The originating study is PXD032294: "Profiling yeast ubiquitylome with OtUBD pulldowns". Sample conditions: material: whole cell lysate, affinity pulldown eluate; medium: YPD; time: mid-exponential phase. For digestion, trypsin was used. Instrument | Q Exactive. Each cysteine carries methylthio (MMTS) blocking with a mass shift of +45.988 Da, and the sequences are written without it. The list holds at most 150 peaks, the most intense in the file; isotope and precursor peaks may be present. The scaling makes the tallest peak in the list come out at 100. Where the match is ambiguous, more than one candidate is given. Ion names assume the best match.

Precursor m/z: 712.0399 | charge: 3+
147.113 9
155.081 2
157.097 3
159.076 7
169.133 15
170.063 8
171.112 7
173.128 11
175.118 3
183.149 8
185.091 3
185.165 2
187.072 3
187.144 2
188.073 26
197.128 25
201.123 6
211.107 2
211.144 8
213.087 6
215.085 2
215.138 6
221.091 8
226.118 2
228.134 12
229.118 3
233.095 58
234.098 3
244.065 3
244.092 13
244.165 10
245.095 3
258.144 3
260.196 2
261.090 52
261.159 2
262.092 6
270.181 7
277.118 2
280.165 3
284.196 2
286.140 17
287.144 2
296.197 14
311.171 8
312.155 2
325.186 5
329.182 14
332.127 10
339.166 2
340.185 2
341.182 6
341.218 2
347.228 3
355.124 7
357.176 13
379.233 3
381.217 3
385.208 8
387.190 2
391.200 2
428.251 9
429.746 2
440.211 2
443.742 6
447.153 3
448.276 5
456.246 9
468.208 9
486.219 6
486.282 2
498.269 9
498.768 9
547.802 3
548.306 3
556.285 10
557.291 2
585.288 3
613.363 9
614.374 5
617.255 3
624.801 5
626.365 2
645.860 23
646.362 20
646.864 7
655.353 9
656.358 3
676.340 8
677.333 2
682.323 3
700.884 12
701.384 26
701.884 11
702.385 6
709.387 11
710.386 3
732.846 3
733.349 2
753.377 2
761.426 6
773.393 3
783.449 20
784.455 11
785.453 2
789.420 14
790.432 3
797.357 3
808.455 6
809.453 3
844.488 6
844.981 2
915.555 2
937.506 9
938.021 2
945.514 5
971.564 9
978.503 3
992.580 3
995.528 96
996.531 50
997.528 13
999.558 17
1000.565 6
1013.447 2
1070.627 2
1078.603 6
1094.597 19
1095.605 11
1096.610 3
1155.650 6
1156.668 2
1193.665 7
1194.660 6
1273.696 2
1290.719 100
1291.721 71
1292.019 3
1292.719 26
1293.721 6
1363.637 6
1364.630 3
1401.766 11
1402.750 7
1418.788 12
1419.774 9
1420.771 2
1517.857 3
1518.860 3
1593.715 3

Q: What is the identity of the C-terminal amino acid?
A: R (arginine).

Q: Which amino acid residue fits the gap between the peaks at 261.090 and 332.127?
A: The difference is 71.037, which corresponds to alanine (A), residue mass 71.037.

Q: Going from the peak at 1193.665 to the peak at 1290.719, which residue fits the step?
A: The match is proline (P): gap 97.054, residue mass 97.053.

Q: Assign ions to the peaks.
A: 175.118 is y1; 556.285 is y4; 655.353 is y5; 783.449 is y6; 995.528 is y8; 498.269 is y8++; 1094.597 is y9; 547.802 is y9++; 1193.665 is y10; 1290.719 is y11; 645.860 is y11++; 1418.788 is y12; 1517.857 is y13; 937.506 is y17++; 261.090 is b2; 332.127 is b3; 447.153 is b4; 617.255 is b6; 978.503 is y8-NH3; 1273.696 is y11-NH3; 700.884 is y12-H2O++; 701.384 is y12-NH3++; 233.095 is a2; 159.076 is int. AD-CO; 169.133 is int. PV-CO; 171.112 is int. GL; 185.091 is int. PD-CO; 187.072 is int. AD; 197.128 is int. PV; 213.087 is int. PD; 226.118 is int. QP; 228.134 is int. VQ; 244.092 is int. ADG; 270.181 is int. GLV; 286.140 is int. DGL; 296.197 is int. PVV; 312.155 is int. VPD; 325.186 is int. VQP; 341.182 is int. PDK; 341.218 is int. LVQ; 357.176 is int. ADGL; 385.208 is int. DGLV; 234.098 is a2 isotope; 245.095 is int. ADG isotope; 262.092 is b2 isotope; 287.144 is int. DGL isotope; 498.768 is y8++ isotope; 548.306 is y9++ isotope; 557.291 is y4 isotope; 646.362 is y11++ isotope; 646.864 is y11++ 2nd isotope; 656.358 is y5 isotope; 701.884 is y12-NH3++ isotope; 702.385 is y12-NH3++ 2nd isotope; 784.455 is y6 isotope; 785.453 is y6 2nd isotope; 996.531 is y8 isotope; 997.528 is y8 2nd isotope; 1095.605 is y9 isotope; 1096.610 is y9 2nd isotope; 1194.660 is y10 isotope; 1291.721 is y11 isotope; 1292.719 is y11 2nd isotope; 1293.721 is y11 3rd isotope; 1518.860 is y13 isotope

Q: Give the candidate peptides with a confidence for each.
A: MEADGLVQPVVPDKVFSFR, 99%

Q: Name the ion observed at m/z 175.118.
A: The signal at m/z 175.118 corresponds to y1, namely the last residue (R), charge 1+.

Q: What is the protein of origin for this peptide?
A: ABC transporter ATP-binding protein ARB1 (ARB1, P40024), residues 363 to 381.

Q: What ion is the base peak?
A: m/z 1290.719 is labelled y11, which refers to the last 11 residues (PVVPDKVFSFR), charge 1+.

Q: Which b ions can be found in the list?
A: b2, b3, b4 and b6.